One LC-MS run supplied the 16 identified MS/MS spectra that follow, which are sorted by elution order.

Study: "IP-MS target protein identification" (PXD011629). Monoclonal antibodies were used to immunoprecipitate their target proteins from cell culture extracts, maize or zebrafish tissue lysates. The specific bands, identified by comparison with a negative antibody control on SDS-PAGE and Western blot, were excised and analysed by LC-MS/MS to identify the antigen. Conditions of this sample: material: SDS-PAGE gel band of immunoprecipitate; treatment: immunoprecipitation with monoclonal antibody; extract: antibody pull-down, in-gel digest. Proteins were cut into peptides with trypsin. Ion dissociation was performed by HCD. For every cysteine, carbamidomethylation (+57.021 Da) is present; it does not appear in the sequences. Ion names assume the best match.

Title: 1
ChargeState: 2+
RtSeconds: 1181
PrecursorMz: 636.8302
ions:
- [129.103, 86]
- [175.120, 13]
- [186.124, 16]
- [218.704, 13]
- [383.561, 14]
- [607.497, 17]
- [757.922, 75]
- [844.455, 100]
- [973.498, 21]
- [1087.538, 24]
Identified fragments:
y1: 175.12
y7: 844.46
y8: 973.50
y9: 1087.54
b2: 186.12
Sequences that fit:
1. GKNEPEDSKLR, 0.90

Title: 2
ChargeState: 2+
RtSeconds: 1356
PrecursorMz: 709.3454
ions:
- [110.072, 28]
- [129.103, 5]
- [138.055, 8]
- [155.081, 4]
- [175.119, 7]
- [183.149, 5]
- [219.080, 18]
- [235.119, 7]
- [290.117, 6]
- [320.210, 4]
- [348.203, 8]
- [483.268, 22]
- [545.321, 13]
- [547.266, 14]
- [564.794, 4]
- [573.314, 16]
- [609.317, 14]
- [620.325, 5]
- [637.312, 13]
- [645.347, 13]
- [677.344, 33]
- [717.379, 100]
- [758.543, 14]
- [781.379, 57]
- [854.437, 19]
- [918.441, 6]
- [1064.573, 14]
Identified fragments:
y1: 175.12
y5: 547.27
y7: 781.38
y8: 918.44
y10++: 564.79
b2: 219.08
b3: 290.12
b6: 637.31
y5-CH4SO: 483.27
y6-CH4SO: 620.33
y7-CH4SO: 717.38
y8-CH4SO: 854.44
y10-CH4SO: 1064.57
b2-CH4SO: 155.08
b6-CH4SO: 573.31
a6: 609.32
prec-CH4SO++: 677.34
internal PLH: 348.20
immonium H: 110.07
Sequences that fit:
1. AM[Oxidation]APLHPHPAGM[Oxidation]R, 0.99

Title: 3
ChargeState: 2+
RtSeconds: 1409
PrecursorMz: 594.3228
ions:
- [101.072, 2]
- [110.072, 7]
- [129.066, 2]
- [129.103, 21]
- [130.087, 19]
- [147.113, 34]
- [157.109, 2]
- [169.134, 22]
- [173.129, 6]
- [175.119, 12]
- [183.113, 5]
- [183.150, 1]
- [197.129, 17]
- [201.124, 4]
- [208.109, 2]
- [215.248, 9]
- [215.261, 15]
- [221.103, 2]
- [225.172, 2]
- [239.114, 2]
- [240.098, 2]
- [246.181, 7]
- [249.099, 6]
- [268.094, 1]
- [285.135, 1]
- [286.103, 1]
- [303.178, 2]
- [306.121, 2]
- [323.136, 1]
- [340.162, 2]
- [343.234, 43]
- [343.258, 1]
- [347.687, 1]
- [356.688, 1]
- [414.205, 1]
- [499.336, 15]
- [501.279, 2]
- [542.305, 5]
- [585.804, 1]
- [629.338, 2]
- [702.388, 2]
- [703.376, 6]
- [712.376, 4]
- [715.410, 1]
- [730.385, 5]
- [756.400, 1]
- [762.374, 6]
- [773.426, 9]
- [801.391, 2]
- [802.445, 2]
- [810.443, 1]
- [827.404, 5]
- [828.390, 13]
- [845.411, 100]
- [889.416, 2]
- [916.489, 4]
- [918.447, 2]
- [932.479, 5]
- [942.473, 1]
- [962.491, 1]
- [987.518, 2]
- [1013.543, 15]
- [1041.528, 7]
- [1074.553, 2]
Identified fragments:
y1: 147.11
y2: 246.18
y3: 343.23
y9: 918.45
b5: 542.31
b6: 629.34
b7: 730.39
b8: 845.41
b9: 942.47
b10: 1041.53
y1-H2O: 129.10
y1-NH3: 130.09
b7-H2O: 712.38
b7-H2O++: 356.69
b8-H2O: 827.40
b8-NH3: 828.39
b8-H2O++: 414.21
a7: 702.39
a10: 1013.54
prec-NH3++: 585.80
internal PV-CO: 169.13
internal IS-CO: 173.13
internal IS-H2O: 183.11
internal PV: 197.13
internal IS: 201.12
Sequences that fit:
1. RISANSTDPVK, 0.99

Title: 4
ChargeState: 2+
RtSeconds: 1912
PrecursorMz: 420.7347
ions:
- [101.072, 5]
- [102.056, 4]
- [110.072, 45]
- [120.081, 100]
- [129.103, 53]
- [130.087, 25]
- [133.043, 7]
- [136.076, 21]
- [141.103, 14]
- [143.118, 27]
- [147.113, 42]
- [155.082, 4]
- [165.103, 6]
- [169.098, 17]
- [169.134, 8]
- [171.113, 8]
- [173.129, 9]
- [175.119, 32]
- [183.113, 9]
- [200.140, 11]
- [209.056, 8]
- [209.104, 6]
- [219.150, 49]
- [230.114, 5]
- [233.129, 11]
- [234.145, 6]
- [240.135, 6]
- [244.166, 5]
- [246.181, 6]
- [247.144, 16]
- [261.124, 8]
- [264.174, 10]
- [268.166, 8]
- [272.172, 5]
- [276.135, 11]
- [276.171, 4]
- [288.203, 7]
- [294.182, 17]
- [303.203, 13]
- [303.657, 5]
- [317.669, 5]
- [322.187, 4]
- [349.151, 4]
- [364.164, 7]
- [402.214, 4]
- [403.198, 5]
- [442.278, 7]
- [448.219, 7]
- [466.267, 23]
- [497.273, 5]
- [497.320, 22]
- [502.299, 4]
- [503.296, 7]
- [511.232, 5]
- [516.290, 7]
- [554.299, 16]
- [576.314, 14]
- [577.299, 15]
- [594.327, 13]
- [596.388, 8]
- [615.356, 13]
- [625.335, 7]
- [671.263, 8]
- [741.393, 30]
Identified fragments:
y1: 147.11
y2: 246.18
y3: 303.20
y4: 466.27
y5: 594.33
y6: 741.39
b2: 247.14
y1-H2O: 129.10
y1-NH3: 130.09
y5-NH3: 577.30
a2: 219.15
internal QYG: 349.15
internal QYGV: 448.22
immonium Q: 101.07
immonium F: 120.08
immonium Y: 136.08
Sequences that fit:
1. VFQYGVK, 0.99

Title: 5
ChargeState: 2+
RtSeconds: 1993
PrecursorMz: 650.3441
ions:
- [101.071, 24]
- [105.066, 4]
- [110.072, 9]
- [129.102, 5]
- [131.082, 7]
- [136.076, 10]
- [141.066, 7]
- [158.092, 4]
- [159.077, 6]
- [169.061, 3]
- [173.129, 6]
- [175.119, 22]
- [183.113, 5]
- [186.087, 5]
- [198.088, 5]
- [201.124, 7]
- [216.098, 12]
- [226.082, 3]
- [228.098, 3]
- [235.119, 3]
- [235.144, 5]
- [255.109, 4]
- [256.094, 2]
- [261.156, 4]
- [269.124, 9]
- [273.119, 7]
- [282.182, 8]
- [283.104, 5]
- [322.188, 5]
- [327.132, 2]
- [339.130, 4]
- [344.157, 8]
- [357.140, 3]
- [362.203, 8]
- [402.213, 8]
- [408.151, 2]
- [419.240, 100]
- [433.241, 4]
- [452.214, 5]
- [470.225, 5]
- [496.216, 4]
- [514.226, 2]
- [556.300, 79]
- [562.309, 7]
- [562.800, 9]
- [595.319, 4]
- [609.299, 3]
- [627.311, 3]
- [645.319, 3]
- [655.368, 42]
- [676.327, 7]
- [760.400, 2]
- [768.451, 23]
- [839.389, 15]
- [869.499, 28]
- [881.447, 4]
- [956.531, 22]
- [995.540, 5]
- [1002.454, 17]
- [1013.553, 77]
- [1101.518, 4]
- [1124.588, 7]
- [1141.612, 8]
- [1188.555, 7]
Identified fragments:
y1: 175.12
y2: 322.19
y3: 419.24
y4: 556.30
y5: 655.37
y6: 768.45
y7: 869.50
y8: 956.53
y9: 1013.55
y10: 1141.61
b2: 159.08
b4: 344.16
b7: 645.32
b9: 881.45
y1-NH3: 158.09
y3-NH3: 402.21
y9-H2O: 995.54
y10-NH3: 1124.59
y10-H2O++: 562.31
y10-NH3++: 562.80
b2-H2O: 141.07
b3-H2O: 269.12
b4-NH3: 327.13
b6-H2O: 514.23
b7-H2O: 627.31
a2: 131.08
internal QG: 186.09
internal SQ-H2O: 198.09
internal SQ: 216.10
internal HP: 235.12
internal SQG-H2O: 255.11
internal SQG: 273.12
immonium Q: 101.07
immonium H: 110.07
Sequences that fit:
1. ASQGSTLVHPFR, 0.99

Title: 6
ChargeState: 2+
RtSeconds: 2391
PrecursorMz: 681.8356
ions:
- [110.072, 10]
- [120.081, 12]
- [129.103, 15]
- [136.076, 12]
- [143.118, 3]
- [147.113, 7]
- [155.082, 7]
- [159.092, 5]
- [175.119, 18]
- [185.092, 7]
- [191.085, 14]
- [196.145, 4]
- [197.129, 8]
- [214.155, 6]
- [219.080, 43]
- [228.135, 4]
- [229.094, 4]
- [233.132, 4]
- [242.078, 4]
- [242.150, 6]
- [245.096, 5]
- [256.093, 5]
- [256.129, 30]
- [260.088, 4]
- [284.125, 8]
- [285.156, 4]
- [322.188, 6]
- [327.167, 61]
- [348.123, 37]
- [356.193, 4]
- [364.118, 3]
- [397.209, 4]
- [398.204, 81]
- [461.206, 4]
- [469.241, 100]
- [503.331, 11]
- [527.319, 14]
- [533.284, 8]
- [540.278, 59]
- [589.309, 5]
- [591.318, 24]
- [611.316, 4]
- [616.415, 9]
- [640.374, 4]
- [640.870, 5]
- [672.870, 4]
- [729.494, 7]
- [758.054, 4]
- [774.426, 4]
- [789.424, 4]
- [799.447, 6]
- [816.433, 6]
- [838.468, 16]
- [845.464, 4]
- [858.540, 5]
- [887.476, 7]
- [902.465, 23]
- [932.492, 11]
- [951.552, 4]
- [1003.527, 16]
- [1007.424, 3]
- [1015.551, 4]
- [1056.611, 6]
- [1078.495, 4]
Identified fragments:
y1: 147.11
y5: 591.32
y8: 902.47
y9: 1015.55
b2: 219.08
b3: 348.12
b4: 461.21
y1-H2O: 129.10
y5-CH4SO: 527.32
y8-CH4SO: 838.47
y9-CH4SO: 951.55
b2-CH4SO: 155.08
b3-CH4SO: 284.13
b4-CH4SO: 397.21
a2: 191.09
Sequences that fit:
1. M[Oxidation]AELPVDPM[Oxidation]LSK, 0.90

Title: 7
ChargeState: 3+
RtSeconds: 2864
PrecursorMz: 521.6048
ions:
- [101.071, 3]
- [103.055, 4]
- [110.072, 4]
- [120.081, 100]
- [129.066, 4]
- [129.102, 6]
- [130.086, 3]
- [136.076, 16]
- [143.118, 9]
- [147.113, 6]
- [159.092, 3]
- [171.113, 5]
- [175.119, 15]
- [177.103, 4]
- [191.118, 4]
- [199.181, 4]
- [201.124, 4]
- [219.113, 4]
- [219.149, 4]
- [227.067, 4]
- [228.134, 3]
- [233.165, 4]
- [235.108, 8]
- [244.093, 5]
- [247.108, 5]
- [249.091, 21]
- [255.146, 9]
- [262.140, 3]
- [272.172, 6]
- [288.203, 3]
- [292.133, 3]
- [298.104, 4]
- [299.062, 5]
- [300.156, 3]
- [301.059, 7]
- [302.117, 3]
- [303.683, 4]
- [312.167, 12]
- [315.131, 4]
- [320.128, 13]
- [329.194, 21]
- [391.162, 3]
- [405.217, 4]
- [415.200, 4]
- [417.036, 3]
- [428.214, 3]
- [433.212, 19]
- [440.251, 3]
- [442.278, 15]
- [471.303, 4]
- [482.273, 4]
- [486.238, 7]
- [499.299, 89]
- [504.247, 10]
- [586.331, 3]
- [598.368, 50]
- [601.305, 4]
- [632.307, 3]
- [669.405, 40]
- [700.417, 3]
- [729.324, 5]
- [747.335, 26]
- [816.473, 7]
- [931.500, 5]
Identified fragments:
y1: 175.12
y2: 272.17
y3: 329.19
y4: 442.28
y5: 499.30
y6: 598.37
y7: 669.41
y8: 816.47
y9: 931.50
b2: 249.09
b3: 320.13
b4: 433.21
b5: 504.25
b6: 632.31
b7: 747.34
y2-NH3: 255.15
y3-NH3: 312.17
y5-NH3: 482.27
b3-H2O: 302.12
b4-H2O: 415.20
b5-CH4SO: 440.25
b5-H2O: 486.24
b7-H2O: 729.32
a3: 292.13
a4: 405.22
internal AV-CO: 143.12
internal AV: 171.11
internal FA-CO: 191.12
internal FA: 219.11
internal AVG: 228.13
internal QD: 244.09
internal AQD: 315.13
internal QDF: 391.16
internal LAQD: 428.21
immonium Q: 101.07
immonium F: 120.08
Sequences that fit:
1. M[Oxidation]TALAQDFAVGLGPR, 0.99

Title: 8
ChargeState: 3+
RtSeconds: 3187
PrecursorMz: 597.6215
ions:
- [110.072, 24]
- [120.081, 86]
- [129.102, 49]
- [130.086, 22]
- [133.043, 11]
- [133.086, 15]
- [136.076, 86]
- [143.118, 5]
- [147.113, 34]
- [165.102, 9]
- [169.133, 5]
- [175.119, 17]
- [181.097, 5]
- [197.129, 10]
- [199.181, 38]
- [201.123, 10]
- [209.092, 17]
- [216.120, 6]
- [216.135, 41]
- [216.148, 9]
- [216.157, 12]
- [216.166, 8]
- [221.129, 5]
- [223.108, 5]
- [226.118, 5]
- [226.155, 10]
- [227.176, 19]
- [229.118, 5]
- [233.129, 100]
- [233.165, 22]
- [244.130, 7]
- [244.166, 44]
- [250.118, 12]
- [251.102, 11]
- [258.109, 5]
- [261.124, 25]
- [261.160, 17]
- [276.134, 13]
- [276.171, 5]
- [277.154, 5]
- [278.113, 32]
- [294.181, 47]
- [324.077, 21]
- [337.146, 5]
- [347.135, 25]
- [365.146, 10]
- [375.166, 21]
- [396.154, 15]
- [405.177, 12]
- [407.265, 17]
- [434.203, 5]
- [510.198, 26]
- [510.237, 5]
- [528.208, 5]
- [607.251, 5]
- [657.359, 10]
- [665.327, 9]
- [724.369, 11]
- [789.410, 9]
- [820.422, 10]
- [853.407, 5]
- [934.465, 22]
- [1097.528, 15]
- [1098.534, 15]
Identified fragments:
y1: 147.11
y2: 244.17
y6: 724.37
y7: 853.41
b2: 261.16
b5: 665.33
y1-H2O: 129.10
y1-NH3: 130.09
y2-H2O: 226.16
y7-CH4SO: 789.41
a2: 233.17
internal FQE: 405.18
immonium F: 120.08
immonium C(cam): 133.04
immonium Y: 136.08
Sequences that fit:
1. IFFQELCEYM[Oxidation]GLPK, 0.90

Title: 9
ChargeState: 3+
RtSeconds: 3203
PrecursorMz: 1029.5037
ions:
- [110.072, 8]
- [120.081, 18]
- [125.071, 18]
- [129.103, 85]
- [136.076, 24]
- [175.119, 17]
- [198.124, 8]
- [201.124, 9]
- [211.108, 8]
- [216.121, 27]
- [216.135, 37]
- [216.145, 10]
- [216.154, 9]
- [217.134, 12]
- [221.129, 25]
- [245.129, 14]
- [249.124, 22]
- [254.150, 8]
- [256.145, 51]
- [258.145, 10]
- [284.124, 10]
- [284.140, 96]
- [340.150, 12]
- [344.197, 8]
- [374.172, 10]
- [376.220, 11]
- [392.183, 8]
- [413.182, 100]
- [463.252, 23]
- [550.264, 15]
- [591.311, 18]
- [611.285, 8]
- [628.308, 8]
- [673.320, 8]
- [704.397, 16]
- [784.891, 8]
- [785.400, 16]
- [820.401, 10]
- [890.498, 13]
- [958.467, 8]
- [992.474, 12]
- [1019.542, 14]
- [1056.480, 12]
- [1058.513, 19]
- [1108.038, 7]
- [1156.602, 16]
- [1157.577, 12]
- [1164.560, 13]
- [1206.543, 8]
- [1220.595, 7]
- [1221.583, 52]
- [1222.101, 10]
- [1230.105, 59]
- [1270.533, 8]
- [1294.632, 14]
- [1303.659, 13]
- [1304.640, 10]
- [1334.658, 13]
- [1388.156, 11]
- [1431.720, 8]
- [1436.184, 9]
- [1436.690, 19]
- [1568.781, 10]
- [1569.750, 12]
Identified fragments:
y3: 376.22
y4: 463.25
y5: 591.31
y6: 704.40
y8: 890.50
y9: 1019.54
y10: 1156.60
y11: 1303.66
y12: 1431.72
y13: 1568.78
y13++: 784.89
y14++: 820.40
y16++: 958.47
y18++: 1058.51
y19++: 1108.04
y21++: 1230.11
y22++: 1294.63
y24++: 1436.18
b2: 216.14
b5: 628.31
y1-H2O: 129.10
y2-NH3: 258.15
y21-NH3++: 1221.58
b2-H2O: 198.12
b5-NH3: 611.29
internal PFV: 344.20
internal EPF: 374.17
internal PWE: 413.18
internal PFVAEE: 673.32
immonium H: 110.07
immonium F: 120.08
y24++ iso1: 1436.69
Sequences that fit:
1. SKPWEPFVAEEFAHQFHESVLQSTQK, 0.99

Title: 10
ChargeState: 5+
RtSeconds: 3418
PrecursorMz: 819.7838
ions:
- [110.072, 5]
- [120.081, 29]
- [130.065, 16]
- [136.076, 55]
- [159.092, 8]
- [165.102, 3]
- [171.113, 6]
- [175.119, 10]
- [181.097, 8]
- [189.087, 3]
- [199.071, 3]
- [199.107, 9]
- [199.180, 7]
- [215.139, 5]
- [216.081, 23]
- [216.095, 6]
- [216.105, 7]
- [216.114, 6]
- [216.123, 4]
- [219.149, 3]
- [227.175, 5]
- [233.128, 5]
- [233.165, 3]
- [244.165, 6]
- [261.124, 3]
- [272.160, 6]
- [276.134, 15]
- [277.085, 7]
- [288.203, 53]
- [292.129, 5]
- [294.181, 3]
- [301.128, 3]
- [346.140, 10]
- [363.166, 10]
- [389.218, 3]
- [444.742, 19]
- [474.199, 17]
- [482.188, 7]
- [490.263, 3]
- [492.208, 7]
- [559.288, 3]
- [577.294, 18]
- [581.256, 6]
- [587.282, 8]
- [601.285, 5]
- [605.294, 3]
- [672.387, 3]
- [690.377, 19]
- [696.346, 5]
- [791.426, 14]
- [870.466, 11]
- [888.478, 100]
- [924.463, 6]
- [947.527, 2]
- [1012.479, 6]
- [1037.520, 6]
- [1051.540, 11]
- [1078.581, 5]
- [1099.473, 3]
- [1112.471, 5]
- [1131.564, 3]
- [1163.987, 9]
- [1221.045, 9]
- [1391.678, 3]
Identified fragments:
y1: 175.12
y2: 288.20
y4: 490.26
y5: 577.29
y6: 690.38
y7: 791.43
y8: 888.48
y8++: 444.74
y9: 1051.54
b4: 492.21
b5: 605.29
y5-H2O: 559.29
y8-H2O: 870.47
b2-H2O: 199.07
b3-H2O: 346.14
b4-H2O: 474.20
b5-H2O: 587.28
a2: 189.09
internal PT-CO: 171.11
internal PT-H2O: 181.10
internal PT: 199.11
internal TI: 215.14
internal YP-CO: 233.13
internal YP: 261.12
internal FQ: 276.13
internal M[Oxidation]E: 277.09
internal SFQ: 363.17
internal FQI: 389.22
internal PTISSD: 601.29
immonium H: 110.07
immonium F: 120.08
immonium Y: 136.08
immonium W: 159.09
Sequences that fit:
1. ESFQIFLDELHEHGQLHSM[Oxidation]SSWM[Oxidation]ELYPTISSDIR, 0.90

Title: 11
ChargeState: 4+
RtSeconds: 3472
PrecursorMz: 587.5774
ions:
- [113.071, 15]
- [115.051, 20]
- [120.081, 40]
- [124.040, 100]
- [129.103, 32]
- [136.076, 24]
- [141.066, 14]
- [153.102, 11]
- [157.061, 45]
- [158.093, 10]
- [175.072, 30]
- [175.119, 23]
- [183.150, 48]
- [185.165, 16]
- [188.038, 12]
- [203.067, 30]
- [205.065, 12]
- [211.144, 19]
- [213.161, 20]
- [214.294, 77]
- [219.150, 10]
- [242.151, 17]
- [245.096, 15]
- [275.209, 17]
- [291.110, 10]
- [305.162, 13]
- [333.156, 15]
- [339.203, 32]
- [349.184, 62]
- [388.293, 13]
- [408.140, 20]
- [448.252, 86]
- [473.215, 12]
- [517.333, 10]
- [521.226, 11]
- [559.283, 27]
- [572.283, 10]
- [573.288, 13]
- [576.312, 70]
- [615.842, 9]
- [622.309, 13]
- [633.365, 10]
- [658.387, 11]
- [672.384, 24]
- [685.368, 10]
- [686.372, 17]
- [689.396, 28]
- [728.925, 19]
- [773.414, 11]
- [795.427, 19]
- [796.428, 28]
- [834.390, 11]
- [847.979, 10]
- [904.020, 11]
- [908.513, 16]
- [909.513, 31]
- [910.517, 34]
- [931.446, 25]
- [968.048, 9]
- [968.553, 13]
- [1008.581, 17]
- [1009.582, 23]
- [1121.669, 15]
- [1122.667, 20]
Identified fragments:
y1: 175.12
y3: 349.18
y4: 448.25
y5: 576.31
y6: 689.40
y15++: 904.02
y16++: 968.05
b2: 203.07
b13++: 773.41
y1-NH3: 158.09
y5-NH3: 559.28
a2: 175.07
internal PIQ: 339.20
y16++ iso1: 968.55
Sequences that fit:
1. SDPIQLEIHRGWLLLQVSSR, 0.90
Probable co-eluting peptide: GM[Oxidation]GGAFVLVLYDEIKK, charge 3, m/z 585.98; its peaks: b2 205.07, y2 275.21, y3 388.29, y4 517.33, y6 795.43, y7 908.51

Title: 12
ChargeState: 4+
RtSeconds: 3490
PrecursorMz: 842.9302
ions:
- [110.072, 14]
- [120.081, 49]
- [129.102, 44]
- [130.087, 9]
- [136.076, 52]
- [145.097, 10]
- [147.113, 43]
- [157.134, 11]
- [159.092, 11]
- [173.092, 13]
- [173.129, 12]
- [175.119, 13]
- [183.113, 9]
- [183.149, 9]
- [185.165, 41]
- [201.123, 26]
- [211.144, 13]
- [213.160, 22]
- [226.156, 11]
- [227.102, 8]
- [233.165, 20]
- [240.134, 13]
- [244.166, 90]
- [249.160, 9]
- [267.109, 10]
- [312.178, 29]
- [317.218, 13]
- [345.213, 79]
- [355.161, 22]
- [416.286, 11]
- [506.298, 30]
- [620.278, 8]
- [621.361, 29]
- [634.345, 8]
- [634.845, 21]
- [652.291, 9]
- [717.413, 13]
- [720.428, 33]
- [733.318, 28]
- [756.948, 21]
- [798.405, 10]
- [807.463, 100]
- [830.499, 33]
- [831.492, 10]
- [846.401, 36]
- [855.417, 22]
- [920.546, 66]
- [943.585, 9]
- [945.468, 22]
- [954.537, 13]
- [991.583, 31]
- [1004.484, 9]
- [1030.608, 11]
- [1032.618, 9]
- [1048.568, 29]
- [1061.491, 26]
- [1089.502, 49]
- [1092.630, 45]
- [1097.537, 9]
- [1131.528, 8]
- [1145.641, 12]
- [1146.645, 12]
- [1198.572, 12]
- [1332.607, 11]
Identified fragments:
y1: 147.11
y2: 244.17
y3: 345.21
y5: 621.36
y6: 720.43
y7: 807.46
y8: 920.55
y9: 991.58
y10: 1092.63
b6: 733.32
b7: 846.40
b8: 945.47
b19++: 1089.50
y1-H2O: 129.10
y1-NH3: 130.09
y2-H2O: 226.16
internal TA-CO: 145.10
internal TA: 173.09
internal VT-CO: 173.13
internal VT-H2O: 183.11
internal VT: 201.12
immonium Y: 136.08
Sequences that fit:
1. M[Oxidation]KDNDLLVSELYRDPAEDGVTALSVYLTPK, 0.90
Probable co-eluting peptide: LVLEHSKDDDNLDSLLDSVVGLK, charge 3, m/z 842.11; its peaks: b2 213.16, y3 317.22, y4 416.29, y7 717.41, y8 830.50, y9 943.59, y10 1030.61, y11 1145.64

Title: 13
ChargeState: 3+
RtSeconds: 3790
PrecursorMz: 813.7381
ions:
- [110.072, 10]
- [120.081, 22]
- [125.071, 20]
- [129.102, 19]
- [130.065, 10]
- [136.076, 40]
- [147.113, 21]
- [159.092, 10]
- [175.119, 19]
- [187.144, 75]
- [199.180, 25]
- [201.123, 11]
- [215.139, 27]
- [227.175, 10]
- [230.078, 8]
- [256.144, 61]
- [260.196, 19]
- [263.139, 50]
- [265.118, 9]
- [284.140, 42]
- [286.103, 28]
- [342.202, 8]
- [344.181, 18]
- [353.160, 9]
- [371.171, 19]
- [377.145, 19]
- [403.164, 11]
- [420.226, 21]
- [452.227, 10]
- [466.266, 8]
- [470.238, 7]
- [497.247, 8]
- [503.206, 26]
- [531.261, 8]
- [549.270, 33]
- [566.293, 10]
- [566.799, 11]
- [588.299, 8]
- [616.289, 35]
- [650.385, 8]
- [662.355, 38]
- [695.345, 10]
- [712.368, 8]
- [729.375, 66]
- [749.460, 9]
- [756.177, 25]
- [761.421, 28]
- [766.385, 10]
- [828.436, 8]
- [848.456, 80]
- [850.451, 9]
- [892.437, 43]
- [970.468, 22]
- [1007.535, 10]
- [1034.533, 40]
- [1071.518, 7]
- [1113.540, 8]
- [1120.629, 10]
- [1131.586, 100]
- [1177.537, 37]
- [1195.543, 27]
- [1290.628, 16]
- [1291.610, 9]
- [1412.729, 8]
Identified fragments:
y1: 147.11
y2: 260.20
y3: 420.23
y4: 549.27
y5: 662.36
y6: 761.42
y7: 848.46
y8: 1034.53
y9: 1131.59
y9++: 566.29
b4: 503.21
b5: 616.29
b6: 729.38
b7: 892.44
b8++: 497.25
b10: 1195.54
y1-H2O: 129.10
y4-H2O: 531.26
b7-CH4SO: 828.44
b10-H2O: 1177.54
b11-H2O: 1290.63
a5: 588.30
internal LL-CO: 199.18
internal SL: 201.12
internal LL: 227.18
internal PW-CO: 256.14
internal YT: 265.12
internal PW: 284.14
internal VLE: 342.20
internal PWS-H2O: 353.16
internal PWS: 371.17
internal LEC: 403.16
internal PWSV: 470.24
internal PWSVLE: 712.37
immonium H: 110.07
immonium F: 120.08
immonium Y: 136.08
immonium W: 159.09
y9++ iso1: 566.80
Sequences that fit:
1. M[Oxidation]FAHLLYTDSLPWSVLECIK, 0.99

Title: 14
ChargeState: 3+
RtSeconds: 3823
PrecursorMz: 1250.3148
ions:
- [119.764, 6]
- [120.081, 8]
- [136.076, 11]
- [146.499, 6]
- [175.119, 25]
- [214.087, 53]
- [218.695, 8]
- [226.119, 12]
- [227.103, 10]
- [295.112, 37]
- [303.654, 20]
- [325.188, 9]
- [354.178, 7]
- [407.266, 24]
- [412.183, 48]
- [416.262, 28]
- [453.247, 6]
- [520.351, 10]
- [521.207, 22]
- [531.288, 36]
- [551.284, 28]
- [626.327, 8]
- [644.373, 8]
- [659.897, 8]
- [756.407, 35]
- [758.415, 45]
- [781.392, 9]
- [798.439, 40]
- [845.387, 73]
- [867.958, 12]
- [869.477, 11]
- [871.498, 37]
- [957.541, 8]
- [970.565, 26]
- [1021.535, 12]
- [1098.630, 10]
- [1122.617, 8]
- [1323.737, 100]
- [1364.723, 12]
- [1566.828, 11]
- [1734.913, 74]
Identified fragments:
y1: 175.12
y3: 416.26
y4: 531.29
y5: 644.37
y6: 758.42
y7: 871.50
y8: 970.57
y9: 1098.63
y11: 1323.74
y14: 1566.83
y16: 1734.91
y16++: 867.96
b2: 295.11
b4: 521.21
b7: 845.39
b12: 1364.72
b7-CH4SO: 781.39
internal PQ: 226.12
internal PE: 227.10
internal PNL: 325.19
internal PQQ: 354.18
internal PPLV: 407.27
internal ADPQ: 412.18
internal PQQV: 453.25
internal PPLVL: 520.35
internal PEPNL: 551.28
immonium F: 120.08
immonium Y: 136.08
Sequences that fit:
1. FM[Oxidation]PEPNLPPLVLYDATSLPAGADPQQVINIDQIR, 0.90

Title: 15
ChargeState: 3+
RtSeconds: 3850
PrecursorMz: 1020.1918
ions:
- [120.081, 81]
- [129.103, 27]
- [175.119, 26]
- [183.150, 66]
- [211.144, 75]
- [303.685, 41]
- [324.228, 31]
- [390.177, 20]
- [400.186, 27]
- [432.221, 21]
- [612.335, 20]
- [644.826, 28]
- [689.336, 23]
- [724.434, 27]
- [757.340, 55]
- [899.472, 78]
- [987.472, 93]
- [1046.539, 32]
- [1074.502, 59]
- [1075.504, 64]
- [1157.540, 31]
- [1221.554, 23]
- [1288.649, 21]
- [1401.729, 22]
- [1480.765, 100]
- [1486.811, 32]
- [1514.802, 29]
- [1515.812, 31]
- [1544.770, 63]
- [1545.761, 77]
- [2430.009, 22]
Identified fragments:
y1: 175.12
y3: 432.22
y8: 987.47
y9: 1074.50
y10: 1221.55
y13: 1544.77
b7: 689.34
b9: 899.47
b10: 1046.54
b12: 1288.65
b12++: 644.83
b13: 1401.73
b14: 1514.80
y10-CH4SO: 1157.54
y13-CH4SO: 1480.77
a14: 1486.81
internal PL-CO: 183.15
internal PL: 211.14
internal ILP: 324.23
internal FNQ: 390.18
immonium F: 120.08
y9 iso1: 1075.50
b14 iso1: 1515.81
y13 iso1: 1545.76
Sequences that fit:
1. AREFGAGPLFNQILPLLM[Oxidation]SPTLEDQER, 0.90

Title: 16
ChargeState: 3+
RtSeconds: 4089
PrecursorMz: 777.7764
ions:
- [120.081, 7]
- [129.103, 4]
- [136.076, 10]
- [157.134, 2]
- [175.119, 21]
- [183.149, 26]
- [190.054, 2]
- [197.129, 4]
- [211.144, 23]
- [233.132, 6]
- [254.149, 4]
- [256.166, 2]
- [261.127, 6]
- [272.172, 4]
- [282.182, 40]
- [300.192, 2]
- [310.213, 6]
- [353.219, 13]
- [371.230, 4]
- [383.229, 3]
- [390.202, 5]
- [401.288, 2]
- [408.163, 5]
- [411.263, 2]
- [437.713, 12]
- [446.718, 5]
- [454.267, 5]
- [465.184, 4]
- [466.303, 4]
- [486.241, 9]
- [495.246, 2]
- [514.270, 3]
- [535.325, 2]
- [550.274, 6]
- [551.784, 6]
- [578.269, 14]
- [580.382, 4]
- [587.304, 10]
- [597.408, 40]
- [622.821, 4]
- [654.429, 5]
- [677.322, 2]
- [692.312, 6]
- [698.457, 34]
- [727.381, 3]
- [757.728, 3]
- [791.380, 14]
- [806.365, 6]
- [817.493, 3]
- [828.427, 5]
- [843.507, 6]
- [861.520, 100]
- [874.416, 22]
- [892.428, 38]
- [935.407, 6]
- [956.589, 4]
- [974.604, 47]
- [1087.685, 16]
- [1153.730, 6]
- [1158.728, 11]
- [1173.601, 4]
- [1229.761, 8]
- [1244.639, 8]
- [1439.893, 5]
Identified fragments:
y1: 175.12
y3: 401.29
y5: 597.41
y6: 698.46
y7: 861.52
y8: 974.60
y9: 1087.69
y10: 1158.73
y11: 1229.76
y13: 1439.89
b2: 261.13
b3: 408.16
b4: 465.18
b5: 578.27
b6: 692.31
b7: 791.38
b8: 892.43
b11: 1173.60
b12: 1244.64
y5-NH3: 580.38
y7-H2O: 843.51
y8-H2O: 956.59
b2-CH4SO: 197.13
b5-CH4SO: 514.27
b7-CH4SO: 727.38
b8-CH4SO: 828.43
b8-H2O: 874.42
a2: 233.13
a5: 550.27
internal PI-CO: 183.15
internal PI: 211.14
internal IAA: 256.17
internal PIA: 282.18
internal PVL: 310.21
internal PIAA: 353.22
internal TPIA: 383.23
internal VTPI: 411.26
internal PIAAL: 466.30
immonium Y: 136.08
Sequences that fit:
1. M[Oxidation]LM[Oxidation]GINVTPIAALLYTPVLIR, 0.99